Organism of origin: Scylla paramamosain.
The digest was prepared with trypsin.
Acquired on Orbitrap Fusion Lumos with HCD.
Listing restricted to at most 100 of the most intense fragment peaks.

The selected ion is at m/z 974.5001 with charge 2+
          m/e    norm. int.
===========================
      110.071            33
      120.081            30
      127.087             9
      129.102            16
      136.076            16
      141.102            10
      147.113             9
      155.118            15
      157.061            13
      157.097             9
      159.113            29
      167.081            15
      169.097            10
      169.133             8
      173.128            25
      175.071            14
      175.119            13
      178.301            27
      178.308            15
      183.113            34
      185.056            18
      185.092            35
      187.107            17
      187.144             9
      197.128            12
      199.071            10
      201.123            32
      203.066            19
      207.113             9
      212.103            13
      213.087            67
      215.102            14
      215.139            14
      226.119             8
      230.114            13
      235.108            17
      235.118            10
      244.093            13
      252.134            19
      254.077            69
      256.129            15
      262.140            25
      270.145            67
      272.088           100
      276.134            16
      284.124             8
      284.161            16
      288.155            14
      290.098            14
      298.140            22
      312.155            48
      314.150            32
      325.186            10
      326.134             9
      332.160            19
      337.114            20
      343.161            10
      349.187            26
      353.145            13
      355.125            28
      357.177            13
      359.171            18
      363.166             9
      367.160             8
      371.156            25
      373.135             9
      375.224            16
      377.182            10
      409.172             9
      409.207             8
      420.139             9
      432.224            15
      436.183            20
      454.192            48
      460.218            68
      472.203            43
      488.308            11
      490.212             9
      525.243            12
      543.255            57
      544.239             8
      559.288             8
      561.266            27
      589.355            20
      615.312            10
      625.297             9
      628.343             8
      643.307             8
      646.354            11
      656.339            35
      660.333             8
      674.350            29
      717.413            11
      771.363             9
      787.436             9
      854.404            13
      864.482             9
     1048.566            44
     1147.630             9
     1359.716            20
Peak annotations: b3-H2O at 272.088, internal-PSFQ at 460.218, internal-SVT-H2O at 270.145, internal-VPD at 312.155, y9 at 1048.566, b5-H2O at 472.203, internal-PSF-H2O at 314.150, imm. F at 120.081, internal-PSFQTL at 674.350, internal-PSFQT at 561.266, y2 at 262.140, b4-H2O at 371.156, y12 at 1359.716, y5 at 589.355, internal-PSF at 332.160, b2 at 203.066, b2-H2O at 185.056, internal-FQT-H2O at 359.171, internal-VPS at 284.161, y3 at 375.224, y1-H2O at 129.102, b3 at 290.098, a2 at 175.071, internal-SVT at 288.155, y4 at 488.308, y6 at 717.413, internal-FQT at 377.182, y1 at 147.113, b5 at 490.212, y7 at 864.482, internal-SFQ at 363.166, y10 at 1147.630, internal-PDVP at 409.207, internal-PDVPSF at 643.307
Candidates:
1. DSSVTVPDVPSFQTLIDK | near certain, 99%
Modifications: none; Molecular formula: C86H138N20O31; Monoisotopic mass: 1946.9837 Da; Precursor error: +1.0 ppm; Explained intensity: 42%; Bonds covered: 13 of 17; Taxon: Scylla paramamosain; Measured neutral mass: 1946.986 Da; Residues the ladder does not order: D1-S2, V4-T5, P7-D8, P10-S11